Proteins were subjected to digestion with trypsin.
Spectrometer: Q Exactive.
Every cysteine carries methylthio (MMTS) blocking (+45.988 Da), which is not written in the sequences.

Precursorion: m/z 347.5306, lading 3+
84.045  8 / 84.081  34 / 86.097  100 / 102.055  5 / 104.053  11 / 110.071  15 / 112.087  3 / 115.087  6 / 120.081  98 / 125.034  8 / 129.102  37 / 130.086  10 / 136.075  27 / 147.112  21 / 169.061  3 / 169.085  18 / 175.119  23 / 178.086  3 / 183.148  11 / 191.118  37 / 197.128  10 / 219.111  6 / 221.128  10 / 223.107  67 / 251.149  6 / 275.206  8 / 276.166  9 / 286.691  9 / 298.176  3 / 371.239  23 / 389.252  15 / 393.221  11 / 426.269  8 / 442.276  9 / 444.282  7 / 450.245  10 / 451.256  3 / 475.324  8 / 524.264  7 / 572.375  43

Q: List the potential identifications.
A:
- AFSYPSLKK - confident, 99%

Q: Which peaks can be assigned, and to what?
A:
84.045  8 ? / 84.081  34 imm K-NH3 / 86.097  100 imm L/I / 102.055  5 ? / 104.053  11 ? / 110.071  15 ? / 112.087  3 ? / 115.087  6 ? / 120.081  98 imm F / 125.034  8 ? / 129.102  37 y1-H2O / 130.086  10 y1-NH3 / 136.075  27 imm Y / 147.112  21 y1 / 169.061  3 ? / 169.085  18 ? / 175.119  23 ? / 178.086  3 ? / 183.148  11 ? / 191.118  37 a2 / 197.128  10 ? / 219.111  6 b2 / 221.128  10 ? / 223.107  67 ? / 251.149  6 ? / 275.206  8 y2 / 276.166  9 ? / 286.691  9 y5++ / 298.176  3 PSL internal / 371.239  23 ? / 389.252  15 ? / 393.221  11 ? / 426.269  8 PSLK internal / 442.276  9 ? / 444.282  7 ? / 450.245  10 ? / 451.256  3 ? / 475.324  8 y4 / 524.264  7 ? / 572.375  43 y5

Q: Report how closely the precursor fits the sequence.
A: The computed m/z is 347.5307; the error is therefore -0.3 ppm.

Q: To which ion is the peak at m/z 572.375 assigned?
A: Ion y5 is the peak at m/z 572.375: the last 5 residues (PSLKK), charge 1+.